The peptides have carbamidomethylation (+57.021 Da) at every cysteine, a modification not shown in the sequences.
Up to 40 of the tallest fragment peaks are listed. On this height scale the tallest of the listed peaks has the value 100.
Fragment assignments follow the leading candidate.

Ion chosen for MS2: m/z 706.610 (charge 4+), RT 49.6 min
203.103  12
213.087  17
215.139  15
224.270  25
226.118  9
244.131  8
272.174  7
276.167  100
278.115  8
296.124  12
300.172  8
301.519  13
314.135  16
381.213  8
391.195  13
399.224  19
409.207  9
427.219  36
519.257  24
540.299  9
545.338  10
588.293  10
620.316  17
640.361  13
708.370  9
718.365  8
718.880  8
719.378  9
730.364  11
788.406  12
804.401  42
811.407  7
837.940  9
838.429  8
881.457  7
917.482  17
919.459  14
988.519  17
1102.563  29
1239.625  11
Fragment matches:
mz,ion
203.103,a2
213.087,b2-H2O
215.139,int TL
244.131,int DK
272.174,int LW-CO
276.167,y2
300.172,int LW
314.135,b3-H2O
391.195,y3
427.219,b4-H2O
519.257,y4
540.299,b5-H2O
620.316,y10^2+
718.365,y12^2+
804.401,y6
811.407,y14^2+
917.482,y7
988.519,y8
1102.563,y9
1239.625,y10
First choice: ETTLLWDKNTGEPVHNAIVWQDTR - 65% or ETTLLWDKNTGEPVHNALVWQDTR - 25%
Neutral mass: 2822.411 Da

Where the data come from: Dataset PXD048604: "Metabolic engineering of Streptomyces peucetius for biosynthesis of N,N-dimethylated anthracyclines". The biological source of the sample is Streptomyces peucetius subsp. caesius. Proteins were proteolysed with trypsin. These are HCD spectra acquired on Q Exactive HF.